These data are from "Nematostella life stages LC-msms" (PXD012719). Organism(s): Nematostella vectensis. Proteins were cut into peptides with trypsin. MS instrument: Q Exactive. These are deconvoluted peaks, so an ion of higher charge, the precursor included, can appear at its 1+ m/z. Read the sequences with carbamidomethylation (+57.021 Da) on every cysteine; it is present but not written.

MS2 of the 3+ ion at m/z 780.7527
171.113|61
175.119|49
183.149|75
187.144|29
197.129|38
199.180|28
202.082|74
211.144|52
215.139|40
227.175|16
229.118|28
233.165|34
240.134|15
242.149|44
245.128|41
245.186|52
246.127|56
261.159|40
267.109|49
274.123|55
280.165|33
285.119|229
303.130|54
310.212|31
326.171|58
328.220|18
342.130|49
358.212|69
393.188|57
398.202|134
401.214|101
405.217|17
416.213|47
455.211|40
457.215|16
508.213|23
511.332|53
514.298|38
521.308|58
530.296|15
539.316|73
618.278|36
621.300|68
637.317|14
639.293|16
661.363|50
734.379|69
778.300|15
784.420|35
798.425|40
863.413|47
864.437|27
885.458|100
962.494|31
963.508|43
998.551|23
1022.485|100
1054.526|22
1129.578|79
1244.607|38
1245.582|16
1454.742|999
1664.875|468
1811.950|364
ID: NSTIIFPLPIDMLSHFLPER, 0.99
Mods: none | Calculated mass: 2339.2348 Da | Error: +0.6 ppm | Intensity explained: 73% | Bond coverage: 15 of 19 | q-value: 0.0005
Peak labels:
1454.742: y(12)
1664.875: y(14)
1811.950: y(15)
285.119: b(3)-18
398.202: b(4)-18
401.214: y(3)
885.458: y(7)
1129.578: y(9)
183.149: internal PL-28
202.082: b(2)
358.212: internal IFP
326.171: internal PID
303.130: b(3)
211.144: internal PL
661.363: y(5)
175.119: y(1)
416.213: b(4)
245.128: internal FP
261.159: internal IF
215.139: internal TI
798.425: y(6)
197.129: internal TI-18
514.298: y(4)
1244.607: y(10)
784.420: y(13)^2
233.165: internal IF-28
310.212: internal TII-18
187.144: internal TI-28
199.180: internal II-28
229.118: internal ID
328.220: internal TII
227.175: internal II